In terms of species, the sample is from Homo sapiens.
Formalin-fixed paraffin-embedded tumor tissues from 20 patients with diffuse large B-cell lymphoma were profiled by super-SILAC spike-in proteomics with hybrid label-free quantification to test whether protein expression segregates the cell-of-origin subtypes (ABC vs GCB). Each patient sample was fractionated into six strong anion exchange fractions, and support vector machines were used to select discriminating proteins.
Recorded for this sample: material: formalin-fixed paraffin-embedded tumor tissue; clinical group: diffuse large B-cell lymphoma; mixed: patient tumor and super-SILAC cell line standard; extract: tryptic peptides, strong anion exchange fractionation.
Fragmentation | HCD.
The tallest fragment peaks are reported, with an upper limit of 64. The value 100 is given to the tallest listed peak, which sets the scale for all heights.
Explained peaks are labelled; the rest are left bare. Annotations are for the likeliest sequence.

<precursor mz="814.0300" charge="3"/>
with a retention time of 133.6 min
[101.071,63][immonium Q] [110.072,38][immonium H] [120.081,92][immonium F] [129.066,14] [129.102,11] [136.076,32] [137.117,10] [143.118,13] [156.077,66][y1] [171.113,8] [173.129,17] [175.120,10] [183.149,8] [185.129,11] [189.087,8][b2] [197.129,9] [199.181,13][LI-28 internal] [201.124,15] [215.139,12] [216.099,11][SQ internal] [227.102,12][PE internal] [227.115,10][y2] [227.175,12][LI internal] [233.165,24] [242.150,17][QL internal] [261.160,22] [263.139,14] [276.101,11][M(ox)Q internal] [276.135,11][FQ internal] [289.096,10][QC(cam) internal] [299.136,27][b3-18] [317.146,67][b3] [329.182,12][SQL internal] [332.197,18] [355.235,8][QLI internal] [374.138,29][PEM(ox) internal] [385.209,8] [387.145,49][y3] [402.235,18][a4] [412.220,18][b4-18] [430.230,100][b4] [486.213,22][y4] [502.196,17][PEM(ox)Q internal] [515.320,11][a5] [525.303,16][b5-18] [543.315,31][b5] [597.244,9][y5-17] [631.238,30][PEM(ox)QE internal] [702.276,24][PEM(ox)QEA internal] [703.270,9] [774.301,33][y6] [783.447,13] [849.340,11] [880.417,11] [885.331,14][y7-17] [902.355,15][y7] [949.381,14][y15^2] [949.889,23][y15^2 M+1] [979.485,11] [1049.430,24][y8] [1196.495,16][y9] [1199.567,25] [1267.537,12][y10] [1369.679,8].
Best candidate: TSQLIPEM(ox)QEAFFQC(cam)QVC(cam)AH
Probability: 0.99
Other candidates: none
Mods: oxidation on M8, carbamidomethylation on C15 and carbamidomethylation on C18; Elemental formula: C104H158N28O34S3; Monoisotopic mass: 2439.0657 Da; Error: +1.0 ppm; Explained intensity: 75%; Backbone bonds with an ion: 13 of 19; Taxon: Homo sapiens